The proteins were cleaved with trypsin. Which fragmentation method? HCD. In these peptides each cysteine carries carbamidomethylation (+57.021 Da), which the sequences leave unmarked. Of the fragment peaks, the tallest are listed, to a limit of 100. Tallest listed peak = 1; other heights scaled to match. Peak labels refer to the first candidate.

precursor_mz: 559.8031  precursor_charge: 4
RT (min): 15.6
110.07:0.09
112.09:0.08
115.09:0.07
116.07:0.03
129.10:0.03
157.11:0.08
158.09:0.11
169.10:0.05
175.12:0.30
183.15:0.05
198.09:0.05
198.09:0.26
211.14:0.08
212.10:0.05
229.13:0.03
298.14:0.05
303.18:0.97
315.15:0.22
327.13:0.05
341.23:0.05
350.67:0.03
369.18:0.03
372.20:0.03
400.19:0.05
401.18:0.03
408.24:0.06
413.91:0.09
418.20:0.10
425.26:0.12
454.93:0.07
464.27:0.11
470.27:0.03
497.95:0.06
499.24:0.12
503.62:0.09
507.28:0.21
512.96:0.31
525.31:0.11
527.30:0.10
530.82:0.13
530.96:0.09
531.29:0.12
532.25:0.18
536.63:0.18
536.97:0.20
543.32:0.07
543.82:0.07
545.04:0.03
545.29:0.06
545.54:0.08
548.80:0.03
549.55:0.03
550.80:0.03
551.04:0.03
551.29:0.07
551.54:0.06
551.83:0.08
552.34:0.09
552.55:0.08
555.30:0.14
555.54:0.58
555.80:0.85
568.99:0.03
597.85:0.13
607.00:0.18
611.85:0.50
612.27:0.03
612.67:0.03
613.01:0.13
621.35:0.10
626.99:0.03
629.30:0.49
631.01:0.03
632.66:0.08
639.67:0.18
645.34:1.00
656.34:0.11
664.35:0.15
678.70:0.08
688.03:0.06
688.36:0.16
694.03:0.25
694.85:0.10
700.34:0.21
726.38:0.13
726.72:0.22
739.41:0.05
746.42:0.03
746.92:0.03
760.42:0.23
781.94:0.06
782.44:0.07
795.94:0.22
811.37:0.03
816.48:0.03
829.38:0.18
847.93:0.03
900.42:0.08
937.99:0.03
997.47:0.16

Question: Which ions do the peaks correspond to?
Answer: y_1 (175.12), y_3 (303.18), y_4 (418.20), y_5 (532.25), y_6 (629.30), y_6^2+ (315.15), y_7 (700.34), y_7^2+ (350.67), y_8 (829.38), y_9 (900.42), y_10 (997.47), y_10^2+ (499.24), y_18^3+ (632.66), y_19^3+ (656.34), y_20^3+ (694.03), b_3 (341.23), b_5 (525.31), b_8^2+ (425.26), b_10^2+ (551.83), b_11^3+ (413.91), b_14^3+ (512.96), b_15^3+ (536.63), b_16^3+ (568.99), b_17^3+ (607.00), b_18^3+ (645.34), b_19^3+ (664.35), b_20^3+ (688.03), y_1-H2O (157.11), y_1-NH3 (158.09), y_2-NH3 (229.13), y_4-H2O (400.19), y_4-NH3 (401.18), y_6-NH3 (612.27), y_8-H2O (811.37), y_16-NH3^2+ (847.93), b_10-NH3^2+ (543.32), b_11-NH3^2+ (611.85), b_14-NH3^2+ (760.42), b_15-NH3^2+ (795.94), precursor-H2O^4+ (555.30), precursor-NH3^4+ (555.54), int. AP (169.10), int. PN (212.10), int. PAE (298.14), int. PNN(+0.98) (327.13), int. PAEA (369.18), imm(H) (110.07), imm(R-NH3) (112.09), b_15^3+ M+1 (536.97), b_10-NH3^2+ M+1 (543.82), b_10^2+ M+1 (552.34), precursor-NH3^4+ M+1 (555.80)

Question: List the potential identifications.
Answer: RLAPSPARPRHPAEAPNN(+0.98)GAR
Confidence: confident, 99%

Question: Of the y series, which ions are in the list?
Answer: y1, y3, y4, y5, y6, y7, y8, y9, y10, y18, y19 and y20.

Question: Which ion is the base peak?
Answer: Peak at m/z 645.34, assigned b_18^3+: the first 18 residues (RLAPSPARPRHPAEAPNN), charge 3+.